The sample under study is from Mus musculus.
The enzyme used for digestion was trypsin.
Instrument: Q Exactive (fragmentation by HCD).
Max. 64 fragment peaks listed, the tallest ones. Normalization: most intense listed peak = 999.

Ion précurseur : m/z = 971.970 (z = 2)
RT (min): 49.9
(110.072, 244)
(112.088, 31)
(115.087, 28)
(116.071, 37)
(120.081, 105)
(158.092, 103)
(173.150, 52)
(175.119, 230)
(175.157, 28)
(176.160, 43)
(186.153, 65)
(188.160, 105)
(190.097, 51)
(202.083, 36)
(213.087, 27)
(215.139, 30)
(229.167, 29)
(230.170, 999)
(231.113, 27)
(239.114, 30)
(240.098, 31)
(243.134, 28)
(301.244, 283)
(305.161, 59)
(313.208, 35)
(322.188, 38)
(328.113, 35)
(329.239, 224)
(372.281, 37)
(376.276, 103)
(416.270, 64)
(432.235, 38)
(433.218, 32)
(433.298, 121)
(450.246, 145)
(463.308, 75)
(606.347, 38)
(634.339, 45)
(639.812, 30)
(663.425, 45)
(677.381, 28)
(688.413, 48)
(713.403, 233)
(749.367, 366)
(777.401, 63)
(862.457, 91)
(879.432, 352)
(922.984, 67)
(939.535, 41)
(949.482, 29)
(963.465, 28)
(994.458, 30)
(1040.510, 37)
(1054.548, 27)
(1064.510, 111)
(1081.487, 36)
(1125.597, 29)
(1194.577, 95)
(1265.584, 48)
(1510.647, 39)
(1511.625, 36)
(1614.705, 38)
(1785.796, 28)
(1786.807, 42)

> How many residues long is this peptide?
Residues: 14.

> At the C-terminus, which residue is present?
Arginine, written R.

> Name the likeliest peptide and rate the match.
(tmt)-VSW(diox)DISDSNVEQFR
Probability correct: 90%

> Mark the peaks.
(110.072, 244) [n/a]
(112.088, 31) [imm(R-NH3)]
(115.087, 28) [n/a]
(116.071, 37) [n/a]
(120.081, 105) [imm(F)]
(158.092, 103) [y1-NH3]
(173.150, 52) [n/a]
(175.119, 230) [y1]
(175.157, 28) [n/a]
(176.160, 43) [n/a]
(186.153, 65) [n/a]
(188.160, 105) [n/a]
(190.097, 51) [n/a]
(202.083, 36) [internal-SN]
(213.087, 27) [n/a]
(215.139, 30) [n/a]
(229.167, 29) [n/a]
(230.170, 999) [whole tag]
(231.113, 27) [n/a]
(239.114, 30) [n/a]
(240.098, 31) [n/a]
(243.134, 28) [n/a]
(301.244, 283) [a1]
(305.161, 59) [y2-NH3]
(313.208, 35) [n/a]
(322.188, 38) [y2]
(328.113, 35) [n/a]
(329.239, 224) [b1]
(372.281, 37) [n/a]
(376.276, 103) [n/a]
(416.270, 64) [b2]
(432.235, 38) [y3-H2O]
(433.218, 32) [y3-NH3]
(433.298, 121) [n/a]
(450.246, 145) [y3]
(463.308, 75) [n/a]
(606.347, 38) [a3]
(634.339, 45) [b3]
(639.812, 30) [n/a]
(663.425, 45) [n/a]
(677.381, 28) [n/a]
(688.413, 48) [n/a]
(713.403, 233) [n/a]
(749.367, 366) [b4]
(777.401, 63) [n/a]
(862.457, 91) [b5]
(879.432, 352) [y7]
(922.984, 67) [n/a]
(939.535, 41) [n/a]
(949.482, 29) [b6]
(963.465, 28) [prec-NH3(2+)]
(994.458, 30) [y8]
(1040.510, 37) [n/a]
(1054.548, 27) [n/a]
(1064.510, 111) [b7]
(1081.487, 36) [y9]
(1125.597, 29) [n/a]
(1194.577, 95) [y10]
(1265.584, 48) [b9]
(1510.647, 39) [y12-NH3]
(1511.625, 36) [n/a]
(1614.705, 38) [y13]
(1785.796, 28) [n/a]
(1786.807, 42) [n/a]